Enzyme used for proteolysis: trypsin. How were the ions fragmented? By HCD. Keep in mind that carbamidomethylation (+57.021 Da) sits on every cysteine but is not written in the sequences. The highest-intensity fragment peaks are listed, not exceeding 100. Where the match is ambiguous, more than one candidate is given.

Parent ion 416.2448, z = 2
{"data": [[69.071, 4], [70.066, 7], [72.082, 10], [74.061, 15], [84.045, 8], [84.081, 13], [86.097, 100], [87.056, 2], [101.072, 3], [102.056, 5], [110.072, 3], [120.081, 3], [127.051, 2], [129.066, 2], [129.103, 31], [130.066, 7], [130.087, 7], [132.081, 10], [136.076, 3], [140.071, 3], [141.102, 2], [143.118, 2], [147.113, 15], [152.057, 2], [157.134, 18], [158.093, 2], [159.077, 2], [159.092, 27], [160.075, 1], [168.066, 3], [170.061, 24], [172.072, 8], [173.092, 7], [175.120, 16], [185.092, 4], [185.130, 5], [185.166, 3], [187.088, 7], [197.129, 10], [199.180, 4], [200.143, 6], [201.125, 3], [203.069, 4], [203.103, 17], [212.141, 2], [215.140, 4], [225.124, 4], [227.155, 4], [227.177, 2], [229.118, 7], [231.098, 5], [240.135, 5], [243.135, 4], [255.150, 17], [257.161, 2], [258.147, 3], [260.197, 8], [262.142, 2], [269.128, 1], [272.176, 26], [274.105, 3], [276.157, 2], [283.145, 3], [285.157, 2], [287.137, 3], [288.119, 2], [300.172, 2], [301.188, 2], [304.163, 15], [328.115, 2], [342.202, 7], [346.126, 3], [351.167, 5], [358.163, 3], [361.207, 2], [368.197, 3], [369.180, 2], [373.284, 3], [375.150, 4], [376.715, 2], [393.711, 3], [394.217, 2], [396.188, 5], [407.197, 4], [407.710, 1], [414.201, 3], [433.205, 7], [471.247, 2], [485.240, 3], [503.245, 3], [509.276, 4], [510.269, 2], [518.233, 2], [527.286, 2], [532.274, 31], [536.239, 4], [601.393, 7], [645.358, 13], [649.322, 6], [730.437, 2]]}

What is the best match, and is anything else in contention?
{"TEDIIIK": "90%", "TEDILLK": "5%"}

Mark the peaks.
{"147.113": "y1", "260.197": "y2", "373.284": "y3", "601.393": "y5", "730.437": "y6", "231.098": "b2", "346.126": "b3", "129.103": "y1-H2O", "130.087": "y1-NH3", "328.115": "b3-H2O", "74.061": "a1", "203.103": "a2", "342.202": "int(DII)", "358.163": "int(EDI)", "471.247": "int(EDII)", "84.045": "imm E-H2O", "84.081": "imm K-NH3", "86.097": "imm L/I", "102.056": "imm E"}

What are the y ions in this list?
y1, y2, y3, y5 and y6.